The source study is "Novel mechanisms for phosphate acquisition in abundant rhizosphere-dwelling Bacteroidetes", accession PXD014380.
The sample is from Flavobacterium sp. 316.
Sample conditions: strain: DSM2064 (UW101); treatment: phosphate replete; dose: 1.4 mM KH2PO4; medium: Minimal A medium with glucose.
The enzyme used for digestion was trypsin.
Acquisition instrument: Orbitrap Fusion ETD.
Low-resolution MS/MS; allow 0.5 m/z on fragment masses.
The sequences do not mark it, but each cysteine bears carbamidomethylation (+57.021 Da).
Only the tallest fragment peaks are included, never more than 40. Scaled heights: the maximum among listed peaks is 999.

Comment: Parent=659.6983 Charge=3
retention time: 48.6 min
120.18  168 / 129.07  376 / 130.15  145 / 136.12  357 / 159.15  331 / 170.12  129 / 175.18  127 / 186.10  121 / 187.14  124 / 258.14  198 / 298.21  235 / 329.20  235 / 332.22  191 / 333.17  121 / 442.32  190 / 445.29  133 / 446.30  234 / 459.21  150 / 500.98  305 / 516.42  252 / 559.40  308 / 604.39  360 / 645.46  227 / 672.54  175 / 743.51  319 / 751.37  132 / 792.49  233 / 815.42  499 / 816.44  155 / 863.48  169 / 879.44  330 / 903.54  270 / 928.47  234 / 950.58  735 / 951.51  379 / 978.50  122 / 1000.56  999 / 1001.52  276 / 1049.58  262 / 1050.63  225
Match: WKGESLNIVSAFEALGKK
ID confidence: almost certain, 99%
Formula: C91H145N23O26
Cleavages seen: 9 of 17
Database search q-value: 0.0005
Source protein: Dihydroxy-acid dehydratase (ilvD, A0AAC9D341)
Position in protein: 154-171
Order not fixed by the main ion series: W1-N7, G16-K18
Peaks accounted for:
  950.58 y9
  815.42 b7
  951.51 y9 13C
  129.07 y1-H2O
  159.15 immonium W
  1049.58 y10
  516.42 y5
  298.21 b2-NH3
  928.47 b8
  792.49 y7
  645.46 y6
  332.22 y3
  863.48 y8
  120.18 immonium F
  816.44 b7 13C
  445.29 y4